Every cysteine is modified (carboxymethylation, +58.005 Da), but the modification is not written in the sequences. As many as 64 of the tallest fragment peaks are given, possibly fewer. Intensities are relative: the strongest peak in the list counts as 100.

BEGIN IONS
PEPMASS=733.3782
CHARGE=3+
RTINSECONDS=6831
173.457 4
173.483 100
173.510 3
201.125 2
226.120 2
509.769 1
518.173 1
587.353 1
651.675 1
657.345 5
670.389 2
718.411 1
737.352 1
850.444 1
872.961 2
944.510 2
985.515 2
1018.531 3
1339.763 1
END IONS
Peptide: EVPQMCIPGKIEEVVLEAR
ID confidence: 90%
Runners-up: none close
Mods: only the fixed ones
Molecular formula: C95H160N24O31S2
Precursor mass error: +0.2 ppm
Intensity explained: 13%
Bonds covered: 5 of 18
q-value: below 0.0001
Annotation: y17+++ = 657.345, y17++ = 985.515, a2+ = 201.125, y12++ = 670.389, y15++ = 872.961, y8+ = 944.510, y12+ = 1339.763, y5+ = 587.353, y13-NH3++ = 718.411

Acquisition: Organism: Sus scrofa. Sample conditions: material: vocal fold; treatment: native (not decellularized). Protease used: trypsin. Source instrument: Orbitrap Fusion.